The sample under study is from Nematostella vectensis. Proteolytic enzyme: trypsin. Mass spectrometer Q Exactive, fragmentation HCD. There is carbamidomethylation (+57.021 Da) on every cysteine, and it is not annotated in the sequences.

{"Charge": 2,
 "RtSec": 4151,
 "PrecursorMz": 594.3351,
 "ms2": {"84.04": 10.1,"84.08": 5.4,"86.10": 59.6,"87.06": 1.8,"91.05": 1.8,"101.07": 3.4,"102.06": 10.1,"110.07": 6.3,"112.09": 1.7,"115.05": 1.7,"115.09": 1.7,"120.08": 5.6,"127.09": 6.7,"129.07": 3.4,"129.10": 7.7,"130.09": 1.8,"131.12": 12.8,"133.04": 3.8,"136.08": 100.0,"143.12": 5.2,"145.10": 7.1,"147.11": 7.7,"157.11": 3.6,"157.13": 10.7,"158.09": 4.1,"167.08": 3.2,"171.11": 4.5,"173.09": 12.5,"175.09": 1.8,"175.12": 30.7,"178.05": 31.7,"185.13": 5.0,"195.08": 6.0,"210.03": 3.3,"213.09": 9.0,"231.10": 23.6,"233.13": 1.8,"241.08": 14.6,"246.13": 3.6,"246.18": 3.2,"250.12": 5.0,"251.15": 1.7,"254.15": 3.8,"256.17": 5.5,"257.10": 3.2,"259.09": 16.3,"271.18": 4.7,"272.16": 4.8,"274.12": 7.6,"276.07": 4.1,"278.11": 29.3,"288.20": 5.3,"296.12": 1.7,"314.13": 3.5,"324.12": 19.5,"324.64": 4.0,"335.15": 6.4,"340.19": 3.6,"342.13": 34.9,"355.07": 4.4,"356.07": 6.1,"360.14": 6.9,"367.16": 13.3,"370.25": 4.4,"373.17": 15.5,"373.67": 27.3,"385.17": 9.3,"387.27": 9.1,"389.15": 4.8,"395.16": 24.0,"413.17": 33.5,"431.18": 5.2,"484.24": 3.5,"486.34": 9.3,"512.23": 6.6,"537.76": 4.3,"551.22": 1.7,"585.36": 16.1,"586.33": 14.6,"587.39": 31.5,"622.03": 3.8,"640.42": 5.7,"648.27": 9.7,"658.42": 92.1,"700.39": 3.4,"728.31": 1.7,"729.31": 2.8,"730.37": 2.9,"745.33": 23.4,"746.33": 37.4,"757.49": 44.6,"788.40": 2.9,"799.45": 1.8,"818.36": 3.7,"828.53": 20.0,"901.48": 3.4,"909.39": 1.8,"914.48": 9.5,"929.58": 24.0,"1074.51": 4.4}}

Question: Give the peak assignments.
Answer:
175.12	y1+
288.20	y2+
387.27	y3+
486.34	y4+
587.39	y5+
658.42	y6+
757.49	y7+
828.53	y8+
929.58	y9+
259.09	b2+
360.14	b3+
431.18	b4+
157.11	y1-H2O+
158.09	y1-NH3+
271.18	y2-NH3+
370.25	y3-NH3+
640.42	y6-H2O+
241.08	b2-H2O+
342.13	b3-H2O+
413.17	b4-H2O+
512.23	b5-H2O+
102.06	a1+
231.10	a2+
143.12	int AV-CO
145.10	int TA-CO
171.11	int AV
173.09	int TA
254.15	int TAV-H2O
272.16	int TAV
84.04	E-H2O immonium
86.10	L/I immonium
112.09	R-NH3 immonium

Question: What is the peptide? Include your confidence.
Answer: EETAVATVVIR
Conf.: 99%

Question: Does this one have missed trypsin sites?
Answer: No.